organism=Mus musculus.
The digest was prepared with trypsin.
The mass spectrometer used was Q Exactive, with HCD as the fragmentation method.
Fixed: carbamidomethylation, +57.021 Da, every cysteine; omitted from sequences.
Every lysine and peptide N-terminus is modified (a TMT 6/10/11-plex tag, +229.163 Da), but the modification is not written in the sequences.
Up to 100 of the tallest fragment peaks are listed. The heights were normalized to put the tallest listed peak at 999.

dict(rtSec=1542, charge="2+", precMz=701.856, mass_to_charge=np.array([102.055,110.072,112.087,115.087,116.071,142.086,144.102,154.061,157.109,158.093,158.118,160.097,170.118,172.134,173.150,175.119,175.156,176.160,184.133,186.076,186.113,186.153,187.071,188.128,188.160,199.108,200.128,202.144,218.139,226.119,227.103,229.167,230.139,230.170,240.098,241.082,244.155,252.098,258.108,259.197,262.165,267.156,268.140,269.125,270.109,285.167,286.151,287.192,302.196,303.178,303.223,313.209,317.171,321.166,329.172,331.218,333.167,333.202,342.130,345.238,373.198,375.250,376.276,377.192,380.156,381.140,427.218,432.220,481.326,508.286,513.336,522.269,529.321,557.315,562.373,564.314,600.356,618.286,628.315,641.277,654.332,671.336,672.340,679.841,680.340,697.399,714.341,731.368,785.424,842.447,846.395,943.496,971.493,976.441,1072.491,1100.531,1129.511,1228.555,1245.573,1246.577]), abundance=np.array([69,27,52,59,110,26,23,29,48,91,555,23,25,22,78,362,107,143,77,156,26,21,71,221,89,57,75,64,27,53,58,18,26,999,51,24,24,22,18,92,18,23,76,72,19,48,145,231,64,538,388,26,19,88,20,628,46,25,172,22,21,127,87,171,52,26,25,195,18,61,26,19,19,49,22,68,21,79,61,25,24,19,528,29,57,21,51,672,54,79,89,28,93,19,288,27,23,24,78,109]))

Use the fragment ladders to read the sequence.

For the precursor at m/z 701.856 in charge state 2+, the neutral mass is 1401.697 Da.

y series, read from the C-terminus, starting from water plus a proton (19.018):
y1 175.119: +156.101 = R
y2 303.178: +128.059 = Q
y3 432.220: +129.042 = E
y? 618.286: +186.066 = perhaps W, or A + D, or E + G (order unknown)
y? 731.368: +113.082 = L/I
y? 846.395: +115.027 = D
y? 1072.491: +226.096 = perhaps E + P (order unknown)
From: last y ion; to: whole peptide (MH+); difference: 330.21 = T with the terminal +229.16

The b ions, taken from the N-terminus, build up from a proton (1.007):
b1 331.218: +330.211 = T with the terminal +229.16
b3 557.315: +226.097 = perhaps E + P (order unknown)
b4 672.340: +115.025 = D
b5 785.424: +113.084 = L/I
b6 842.447: +57.023 = G
b7 971.493: +129.046 = E
b8 1100.531: +129.038 = E
The last b ion falls 284.16 short of MH+ minus water, which corresponds to perhaps Q + R (order unknown)

From these steps alone: T[gap 226.097]DLGEEQR. L = Leu or Ile.

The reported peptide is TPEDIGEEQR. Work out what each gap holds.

226.097: PE, 226.095 by calculation
Whole peptide: calculated 1401.694 Da, measured 1401.697.

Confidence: firm
Assignments: 102.055 [Imm-E], 112.087 [Imm-R-NH3], 157.109 [y1-H2O], 158.093 [y1-NH3], 175.119 [y1], 187.071 [int GE], 199.108 [int PE-CO], 227.103 [int PE], 230.170 [whole tag], 240.098 [int EQ-H2O], 258.108 [int EQ], 285.167 [y2-H2O], 286.151 [y2-NH3], 303.178 [y2], 303.223 [a1], 331.218 [b1], 342.130 [int PED], 432.220 [y3], 529.321 [a3], 557.315 [b3], 618.286 [y5], 641.277 [int PEDIGE], 654.332 [b4-H2O], 672.340 [b4], 714.341 [y6-NH3], 731.368 [y6], 785.424 [b5], 842.447 [b6], 846.395 [y7], 943.496 [a7], 971.493 [b7], 1072.491 [y9], 1100.531 [b8]